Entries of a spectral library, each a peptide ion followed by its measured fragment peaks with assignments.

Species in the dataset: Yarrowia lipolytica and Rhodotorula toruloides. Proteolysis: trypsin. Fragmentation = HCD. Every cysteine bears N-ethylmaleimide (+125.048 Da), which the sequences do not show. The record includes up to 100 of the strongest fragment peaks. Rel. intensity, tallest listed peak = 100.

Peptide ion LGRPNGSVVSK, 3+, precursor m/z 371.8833
110.071 1
112.087 2 imm. R-NH3
115.087 2
128.480 1
129.092 2
129.102 22 y1-H2O
130.086 13 y1-NH3
141.065 6
147.112 20 y1
155.117 2
158.092 4
159.112 5 internal SV-CO
167.081 2
169.060 7
171.112 3 b2
175.118 13
178.309 2
178.325 5
183.112 3
184.105 2
186.087 13
187.108 2 internal SV
197.102 7
198.124 3
199.108 3
199.142 2 internal VV
199.456 3
200.139 5
212.103 7 internal PN
214.129 7 internal GR
215.112 2
216.133 14 y2-H2O
226.118 3
234.144 47 y2
238.149 2
254.150 4
262.628 2
267.625 2
289.657 2 b6-NH3^2
295.153 2
298.170 2 b6^2
310.662 3
312.174 5
315.200 3 y3-H2O
319.173 4
320.678 2
325.670 2
327.214 7 b3
332.680 4 b7-H2O^2
332.799 2
333.212 20 y3
359.174 5
362.732 2
363.224 15
364.663 2
394.217 3 y8^2
398.247 3
399.188 5
407.700 18
425.223 3 internal GRPN
432.280 6 y4
472.270 2 y9^2
475.239 9
482.245 4
491.773 10 y10-H2O^2
492.266 11 y10-NH3^2
500.717 2
500.780 100 y10^2
512.747 2
515.330 3
519.309 2 y5
538.313 4 b5
551.267 5
568.358 3
569.279 8
576.337 3 y6
586.368 5
595.331 6 b6
603.298 8
640.350 13
651.317 4
664.354 6 b7-H2O
665.340 2 b7-NH3
668.346 33
682.363 10 b7
683.421 3
700.321 4
717.341 18
728.308 4
739.419 21
753.435 4 a8
767.413 28
781.427 6 b8
787.431 8 y8
814.390 11
826.443 5
836.426 4
854.444 10
872.468 2
ID confidence: firm

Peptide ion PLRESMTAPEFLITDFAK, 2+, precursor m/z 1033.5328
114.833 75
114.843 46
114.889 30
114.899 19
120.079 25 imm. F
129.101 23 y1-H2O
130.085 18 y1-NH3
136.075 7
143.101 8
147.112 21 y1
178.323 53
182.603 10
218.148 42 y2
251.584 10
258.373 11
258.401 10
261.084 11
263.945 10
364.148 20 internal TDF
365.217 88 y3
374.169 15 internal PEF
480.243 29 y4
496.291 11 b4
556.772 22 b10^2
563.279 12 y5-H2O
581.292 69 y5
630.307 57 b11^2
686.847 58 b12^2
694.372 33 y6
714.355 17 b6
743.389 30 b13^2
784.907 12 b14-H2O^2
793.914 13 b14^2
807.452 15 y7
815.396 23 b7
842.430 30 b15-H2O^2
851.428 53 b15^2
858.452 22 a8
886.441 100 b8
887.433 17
910.962 12
924.961 22 b16^2
954.515 17 y8
960.477 16 b17^2
1011.500 14
1024.531 66 precursor-H2O^2
1084.530 13
1112.542 57 b10
1180.619 66 y10
1231.612 13 a11
1251.664 25 y11
1259.607 52 b11
1372.691 53 b12
1386.664 13
1387.665 16
1457.773 22 a13
1485.773 73 b13
1570.809 14
1701.847 84 b15
1848.905 25 b16
ID confidence: firm

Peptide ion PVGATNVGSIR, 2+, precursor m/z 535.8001
169.133 47 a2
175.119 2 y1
197.128 17 b2
254.150 7 b3
297.192 3 a4
309.131 1
325.187 6 b4
408.225 1 b5-H2O
432.257 8 y4
486.754 1
487.273 3 y10^2
492.268 3
518.264 1
526.797 5 precursor-H2O^2
527.289 1 precursor-NH3^2
531.325 4 y5
639.347 1 b7
645.368 7 y6
746.415 17 y7
817.452 7 y8
856.463 3 y9-H2O
857.447 1 y9-NH3
874.473 100 y9
973.541 22 y10
983.523 2
ID confidence: firm